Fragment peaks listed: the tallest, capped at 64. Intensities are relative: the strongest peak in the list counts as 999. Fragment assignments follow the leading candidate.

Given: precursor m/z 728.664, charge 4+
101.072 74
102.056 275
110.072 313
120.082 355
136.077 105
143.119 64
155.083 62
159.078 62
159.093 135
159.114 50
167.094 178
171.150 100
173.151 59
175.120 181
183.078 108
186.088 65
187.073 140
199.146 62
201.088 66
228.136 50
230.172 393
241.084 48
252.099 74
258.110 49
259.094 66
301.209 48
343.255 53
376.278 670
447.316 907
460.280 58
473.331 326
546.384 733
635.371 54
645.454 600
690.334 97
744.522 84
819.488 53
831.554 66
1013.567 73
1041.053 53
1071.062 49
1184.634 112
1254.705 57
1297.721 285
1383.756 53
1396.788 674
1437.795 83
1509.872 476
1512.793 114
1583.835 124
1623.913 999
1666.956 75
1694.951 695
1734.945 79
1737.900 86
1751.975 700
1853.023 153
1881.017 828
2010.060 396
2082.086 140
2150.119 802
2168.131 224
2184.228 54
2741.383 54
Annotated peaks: 101.072 imm(Q); 102.056 imm(E); 159.078 internal-AS; 171.150 internal-VV-28; 183.078 internal-EA-18; 186.088 internal-NA; 187.073 internal-GE; 199.146 internal-VV; 201.088 internal-EA; 228.136 internal-LN; 230.172 whole tag; 241.084 internal-EE-18; 258.110 internal-AGE; 259.094 internal-EE; 301.209 b1; 376.278 y1; 447.316 y2; 546.384 y3; 645.454 y4; 690.334 b4; 744.522 y5; 831.554 y6; 1041.053 b17^2; 1184.634 b8; 1297.721 b9; 1396.788 b10; 1509.872 b11; 1623.913 b12; 1666.956 a13; 1694.951 b13; 1734.945 b14-17; 1751.975 b14; 1853.023 a15; 1881.017 b15; 2010.060 b16; 2150.119 b18-18; 2168.131 b18
Likeliest peptide: [TMT6plex]-AMEEPLRQIVLNAGEEASVVVAK[TMT6plex] (99%)
Elemental formula: C122[13C]8H221N31[15N]2O39S
Calculated monoisotopic mass: 2910.6254 Da
Matched intensity: 79%
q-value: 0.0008
Source protein: Chaperonin GroEL (groEL, Q0KDR7)

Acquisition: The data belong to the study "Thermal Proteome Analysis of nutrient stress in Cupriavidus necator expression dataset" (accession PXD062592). The origin of the sample is Cupriavidus necator H16. Sample conditions: strain: H16; material: cells. Digested with trypsin. Spectrometer: Q Exactive. Processing: isotope clusters collapsed and converted to charge 1; other peaks left as measured.